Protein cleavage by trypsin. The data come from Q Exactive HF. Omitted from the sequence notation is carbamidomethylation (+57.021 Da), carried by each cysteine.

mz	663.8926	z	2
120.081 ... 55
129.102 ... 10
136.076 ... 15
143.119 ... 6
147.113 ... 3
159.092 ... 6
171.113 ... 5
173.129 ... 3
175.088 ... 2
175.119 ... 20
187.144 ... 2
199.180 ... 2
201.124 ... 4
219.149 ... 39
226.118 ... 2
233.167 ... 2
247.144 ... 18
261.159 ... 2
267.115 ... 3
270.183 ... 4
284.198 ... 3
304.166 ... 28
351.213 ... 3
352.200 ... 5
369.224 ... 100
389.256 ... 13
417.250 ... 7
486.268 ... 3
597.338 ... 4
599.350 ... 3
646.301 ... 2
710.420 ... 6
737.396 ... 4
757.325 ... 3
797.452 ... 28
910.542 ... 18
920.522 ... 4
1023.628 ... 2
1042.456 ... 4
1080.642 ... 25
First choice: FVGLISLIDPPR - almost certain
Modifications: none
Share of listed intensity explained: 85%
Cleavages seen: 8 of 11
Measured neutral mass: 1325.771 Da
Order not shown by the fragments: F1-V2, I8-D9
Fragment assignments:
120.081 ... 55 (Imm-F)
129.102 ... 10 (?)
136.076 ... 15 (?)
143.119 ... 6 (internal GL-CO)
147.113 ... 3 (?)
159.092 ... 6 (?)
171.113 ... 5 (internal GL)
173.129 ... 3 (internal IS-CO)
175.088 ... 2 (?)
175.119 ... 20 (y1)
187.144 ... 2 (?)
199.180 ... 2 (?)
201.124 ... 4 (internal IS)
219.149 ... 39 (a2)
226.118 ... 2 (?)
233.167 ... 2 (?)
247.144 ... 18 (b2)
261.159 ... 2 (?)
267.115 ... 3 (?)
270.183 ... 4 (internal VGL)
284.198 ... 3 (internal GLI)
304.166 ... 28 (b3)
351.213 ... 3 (y3-H2O)
352.200 ... 5 (y3-NH3)
369.224 ... 100 (y3)
389.256 ... 13 (a4)
417.250 ... 7 (b4)
486.268 ... 3 (?)
597.338 ... 4 (y5)
599.350 ... 3 (b6-H2O)
646.301 ... 2 (?)
710.420 ... 6 (y6)
737.396 ... 4 (?)
757.325 ... 3 (?)
797.452 ... 28 (y7)
910.542 ... 18 (y8)
920.522 ... 4 (?)
1023.628 ... 2 (y9)
1042.456 ... 4 (?)
1080.642 ... 25 (y10)